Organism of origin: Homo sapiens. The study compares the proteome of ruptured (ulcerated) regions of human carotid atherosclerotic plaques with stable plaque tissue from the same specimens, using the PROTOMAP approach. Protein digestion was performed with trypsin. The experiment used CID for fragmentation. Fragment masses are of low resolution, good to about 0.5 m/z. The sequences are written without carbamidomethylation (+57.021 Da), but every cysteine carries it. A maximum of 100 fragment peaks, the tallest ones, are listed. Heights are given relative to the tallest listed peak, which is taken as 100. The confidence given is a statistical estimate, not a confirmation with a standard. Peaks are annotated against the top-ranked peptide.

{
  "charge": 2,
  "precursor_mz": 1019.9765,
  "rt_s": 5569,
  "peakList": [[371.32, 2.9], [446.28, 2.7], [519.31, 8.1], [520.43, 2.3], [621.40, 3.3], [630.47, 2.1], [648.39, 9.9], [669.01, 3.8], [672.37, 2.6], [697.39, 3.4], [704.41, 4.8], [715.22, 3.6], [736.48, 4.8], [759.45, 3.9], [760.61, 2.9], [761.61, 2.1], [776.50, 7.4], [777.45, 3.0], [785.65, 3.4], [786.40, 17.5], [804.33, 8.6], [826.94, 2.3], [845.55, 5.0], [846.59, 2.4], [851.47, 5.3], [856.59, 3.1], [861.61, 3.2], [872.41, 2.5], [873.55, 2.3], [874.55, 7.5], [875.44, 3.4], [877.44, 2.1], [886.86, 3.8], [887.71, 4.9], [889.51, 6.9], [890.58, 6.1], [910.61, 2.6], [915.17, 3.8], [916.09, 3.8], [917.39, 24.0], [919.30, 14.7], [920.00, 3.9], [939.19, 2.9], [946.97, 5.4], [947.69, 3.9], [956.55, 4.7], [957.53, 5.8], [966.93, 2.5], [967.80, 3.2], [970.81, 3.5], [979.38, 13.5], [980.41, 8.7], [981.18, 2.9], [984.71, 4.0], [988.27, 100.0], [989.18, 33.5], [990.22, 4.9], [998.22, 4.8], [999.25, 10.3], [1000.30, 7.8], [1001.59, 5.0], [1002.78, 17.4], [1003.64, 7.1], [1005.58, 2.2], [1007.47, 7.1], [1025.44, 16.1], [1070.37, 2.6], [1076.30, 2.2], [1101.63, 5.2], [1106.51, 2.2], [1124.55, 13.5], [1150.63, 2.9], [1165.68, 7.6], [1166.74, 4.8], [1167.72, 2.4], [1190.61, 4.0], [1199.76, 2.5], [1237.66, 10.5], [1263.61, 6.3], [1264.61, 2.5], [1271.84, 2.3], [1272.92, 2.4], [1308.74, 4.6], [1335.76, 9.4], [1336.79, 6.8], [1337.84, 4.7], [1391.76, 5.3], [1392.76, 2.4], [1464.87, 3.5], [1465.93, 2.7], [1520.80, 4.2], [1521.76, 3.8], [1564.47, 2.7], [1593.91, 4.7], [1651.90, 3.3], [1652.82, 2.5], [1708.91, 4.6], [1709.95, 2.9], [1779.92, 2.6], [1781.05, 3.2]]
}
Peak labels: y(4)+ = 519.31, y(5)+ +E = 648.39, y(6)+ +Q = 776.50, y(7)+ +L = 889.51, y(9)+ +M(ox)E = 1165.68, y(10)+ +K(ac) = 1335.76, y(11)+ +E = 1464.87, y(12)+ +E = 1593.91, y(13)+ +D = 1708.91, y(14)++ +K = 919.30, b(4)+ = 446.28, b(6)+ +EE = 704.41, b(7)+ +K(ac) = 874.55, b(9)+ +M(ox)E = 1150.63, b(10)+ +L = 1263.61, b(11)+ +Q = 1391.76, b(12)+ +E = 1520.80, b(13)+ +M = 1651.90, b(14)+ +Q = 1779.92, y(3)-NH3+ = 371.32, y(5)-H2O+ = 630.47, y(6)-NH3+ = 759.45, y(8)-NH3+ = 1001.59, y(4)+ isotope = 520.43, y(6)+ isotope = 777.45, b(7)+ isotope = 875.44, y(9)+ isotope = 1166.74, b(10)+ isotope = 1264.61, y(10)+ isotope = 1336.79, b(11)+ isotope = 1392.76, y(11)+ isotope = 1465.93, b(12)+ isotope = 1521.76, b(13)+ isotope = 1652.82, y(13)+ isotope = 1709.95, b(14)+ isotope = 1781.05
Proposed sequence: AMKDEEK(ac)M(ox)ELQEMQLK
Estimated confidence: 45%
Close rivals: AMKDEEK(ac)M(ox)EIQEMQLK 45%
The I/L forms fit the peaks equally well.
Precursor neutral mass: 2037.938 Da